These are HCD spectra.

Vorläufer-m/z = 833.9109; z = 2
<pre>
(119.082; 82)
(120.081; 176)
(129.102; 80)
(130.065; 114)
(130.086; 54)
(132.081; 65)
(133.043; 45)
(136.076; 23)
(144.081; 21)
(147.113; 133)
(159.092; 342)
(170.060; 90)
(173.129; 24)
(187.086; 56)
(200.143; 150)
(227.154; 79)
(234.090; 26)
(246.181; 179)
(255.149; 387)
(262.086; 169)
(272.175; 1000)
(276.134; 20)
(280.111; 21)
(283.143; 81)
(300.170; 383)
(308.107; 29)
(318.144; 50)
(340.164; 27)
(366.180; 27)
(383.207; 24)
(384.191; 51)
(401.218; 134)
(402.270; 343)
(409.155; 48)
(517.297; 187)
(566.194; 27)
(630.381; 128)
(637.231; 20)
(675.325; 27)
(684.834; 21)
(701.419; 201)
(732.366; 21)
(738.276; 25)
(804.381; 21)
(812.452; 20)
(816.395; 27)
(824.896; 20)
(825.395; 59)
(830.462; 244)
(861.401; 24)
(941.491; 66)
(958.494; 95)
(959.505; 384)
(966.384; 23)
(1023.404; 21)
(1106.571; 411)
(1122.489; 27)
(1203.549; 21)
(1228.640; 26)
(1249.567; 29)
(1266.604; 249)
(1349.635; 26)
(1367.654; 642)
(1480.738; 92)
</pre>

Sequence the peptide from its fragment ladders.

The neutral mass calculated from the precursor m/z 833.9109 and charge 2+ is 1665.807 Da.

In the y series, reading runs from the C-terminus and begins at water plus a proton (19.018):
y1 147.113: +128.095 = K
y2 246.181: +99.068 = V
y(n) 402.270: +156.089 = perhaps R, or G + V (order unknown)
y(n) 517.297: +115.027 = D
y(n) 630.381: +113.084 = L/I
y(n) 701.419: +71.038 = A
y(n) 830.462: +129.043 = E
y(n) 959.505: +129.043 = E
y(n) 1106.571: +147.066 = F
y(n) 1266.604: +160.033 = C(+57.02)
y(n) 1367.654: +101.050 = T
y(n) 1480.738: +113.084 = L/I
The gap from the last y ion to the whole peptide (MH+) is 186.08, which corresponds to W

b series, read from the N-terminus, starting from a proton (1.007):
b2 300.170: +299.163 = perhaps L/I + W (order unknown)
b3 401.218: +101.048 = T

These steps get as far as WLTC(cam)FEEALD<gap 156.089>VK, leaving the gaps open. Mass does not tell L from I, so L stands for either.

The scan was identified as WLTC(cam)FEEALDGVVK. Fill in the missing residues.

156.089: GV, 156.090 by calculation
The peptide's calculated mass is 1665.807 Da.

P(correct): 99%
Fragment annotation: 272.175 (a2) | 1367.654 (y12) | 1106.571 (y10) | 959.505 (y9) | 300.170 (b2) | 402.270 (y4) | 159.092 (imm(W)) | 1266.604 (y11) | 830.462 (y8) | 701.419 (y7) | 517.297 (y5) | 246.181 (y2) | 120.081 (imm(F)) | 262.086 (internal-TC(cam)) | 401.218 (b3) | 147.113 (y1) | 630.381 (y6) | 1480.738 (y13) | 129.102 (y1-H2O) | 941.491 (y9-H2O) | 825.395 (precursor-NH3++) | 130.086 (y1-NH3) | 409.155 (internal-TC(cam)F) | 133.043 (imm(C(cam))) | 1249.567 (y11-NH3) | 308.107 (internal-C(cam)F) | 566.194 (internal-C(cam)FEE) | 675.325 (y12-H2O++) | 1349.635 (y12-H2O) | 234.090 (internal-TC(cam)-CO) | 383.207 (b3-H2O) | 280.111 (internal-C(cam)F-CO) | 812.452 (y8-H2O)